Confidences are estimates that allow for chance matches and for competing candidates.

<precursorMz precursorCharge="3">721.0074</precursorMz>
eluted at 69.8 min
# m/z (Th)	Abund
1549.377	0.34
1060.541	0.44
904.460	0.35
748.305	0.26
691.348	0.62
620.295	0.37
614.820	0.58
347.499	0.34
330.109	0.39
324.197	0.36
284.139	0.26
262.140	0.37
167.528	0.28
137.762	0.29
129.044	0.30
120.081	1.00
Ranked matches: {"FSDYNSAFPAGVNVAATWDK with an M+1 precursor": "strong"}
Modifications: none; Molecular formula: C99H138N24O31; Theoretical neutral mass: 2158.9960 Da; Cleavages seen: 6 of 19; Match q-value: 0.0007; Protein match: Probable beta-glucosidase A (bglA, Q2UUD6); Precursor neutral mass: 2160.000 Da (M+1 peak); Order not fixed by the main ion series: F1-F8, P9-A10, G11-V12, N13-V14, A16-W18, D19-K20
Labelled peaks:
120.081,F immonium
262.140,y(2)
614.820,y(12)++
620.295,y(5)
691.348,y(6)
904.460,y(8)
1060.541,y(10)

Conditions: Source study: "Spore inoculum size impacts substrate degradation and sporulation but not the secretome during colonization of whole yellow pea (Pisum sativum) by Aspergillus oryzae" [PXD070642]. Species in the dataset: Lathyrus oleraceus and Aspergillus oryzae RIB40. Aqueous extracts of colonized peas; SDC lysis, TCEP/CAA reduction-alkylation, Lys-C/trypsin digestion, C18 cleanup; nanoLC C18 85 min gradient, Orbitrap Exploris 480 DDA HCD, technical triplicates. Conditions of this sample: material: aqueous extract of colonized pea; time: 7 days; medium: whole yellow pea (solid-state fermentation). Proteins were proteolysed with trypsin. Source instrument: Orbitrap Exploris 480.